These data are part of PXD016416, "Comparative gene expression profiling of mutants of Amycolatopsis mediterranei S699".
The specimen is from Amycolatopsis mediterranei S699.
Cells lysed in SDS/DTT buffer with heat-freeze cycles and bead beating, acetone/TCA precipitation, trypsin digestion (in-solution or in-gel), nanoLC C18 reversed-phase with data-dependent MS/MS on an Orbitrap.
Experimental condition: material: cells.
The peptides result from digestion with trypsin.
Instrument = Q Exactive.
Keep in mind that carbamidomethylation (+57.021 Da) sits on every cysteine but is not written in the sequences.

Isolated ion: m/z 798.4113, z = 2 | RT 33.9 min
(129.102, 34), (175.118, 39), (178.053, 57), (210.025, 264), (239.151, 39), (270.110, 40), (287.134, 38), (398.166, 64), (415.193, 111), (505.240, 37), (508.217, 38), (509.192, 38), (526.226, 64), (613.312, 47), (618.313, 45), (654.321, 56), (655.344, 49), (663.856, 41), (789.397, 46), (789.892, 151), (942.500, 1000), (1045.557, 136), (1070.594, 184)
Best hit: GPDQQKPAGVLSGGER
Probability correct: 90%
PTMs: none
Formula: C66H110N22O24
Share of listed intensity explained: 74%
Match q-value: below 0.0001
Fragment annotation: 175.118 = y1, 270.110 = b3, 287.134 = y2-NH3, 398.166 = b4, 505.240 = y5, 508.217 = b5-H2O, 509.192 = b5-NH3, 526.226 = b5, 618.313 = y6, 654.321 = b6, 655.344 = y13-NH3 2+, 663.856 = y13 2+, 789.397 = prec-H2O 2+, 789.892 = prec-NH3 2+, 942.500 = y10, 1070.594 = y11